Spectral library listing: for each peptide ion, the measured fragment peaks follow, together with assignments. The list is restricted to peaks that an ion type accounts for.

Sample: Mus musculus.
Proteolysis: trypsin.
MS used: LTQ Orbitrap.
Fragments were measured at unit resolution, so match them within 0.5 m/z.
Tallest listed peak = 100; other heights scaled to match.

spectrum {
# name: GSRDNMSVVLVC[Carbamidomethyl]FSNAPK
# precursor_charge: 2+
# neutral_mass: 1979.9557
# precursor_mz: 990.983
|Mass|norm. int.|Ion|
|---:|---:|---:|
|416.4|6|b(4)|
|516.4|9|y(5)|
|661.4|9|b(6)|
|663.6|11|y(6)|
|806.5|17|y(7)-NH3|
|819.6|10|a(8)|
|823.5|63|y(7)|
|824.5|27|y(7) isotope|
|847.5|19|b(8)|
|848.5|12|b(8) isotope|
|922.6|32|y(8)|
|923.5|11|y(8) isotope|
|946.6|54|b(9)|
|947.6|29|b(9) isotope|
|982.0|10|precursor-H2O++|
|1031.7|7|a(10)|
|1035.6|23|y(9)|
|1036.6|13|y(9) isotope|
|1059.6|46|b(10)|
|1060.7|22|b(10) isotope|
|1130.7|18|a(11)|
|1134.8|26|y(10)|
|1135.7|13|y(10) isotope|
|1158.8|100|b(11)|
|1159.7|52|b(11) isotope|
|1318.8|14|b(12)|
|1319.7|11|b(12) isotope|
|1320.8|12|y(12)|
|1321.8|9|y(12) isotope|
|1465.8|14|b(13)|
|1466.8|7|b(13) isotope|
|1565.8|9|y(14)|
|1566.9|9|y(14) isotope|
|1666.8|10|b(15)|
|1667.8|10|b(15) isotope|
|1709.9|8|a(16)|
|1737.9|39|b(16)|
|1738.9|42|b(16) isotope|
}
Assignment confidence: very strong, 99%

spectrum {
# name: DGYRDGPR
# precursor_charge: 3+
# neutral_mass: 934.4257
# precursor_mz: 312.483
|Mass|norm. int.|Ion|
|---:|---:|---:|
|145.0|3|a(2)|
|173.0|4|b(2)|
|272.1|8|y(2)|
|300.6|100|y(5)++|
|329.2|3|y(3)|
|382.3|27|y(6)++|
|410.8|9|y(7)++|
}
Assignment confidence: very strong, 99%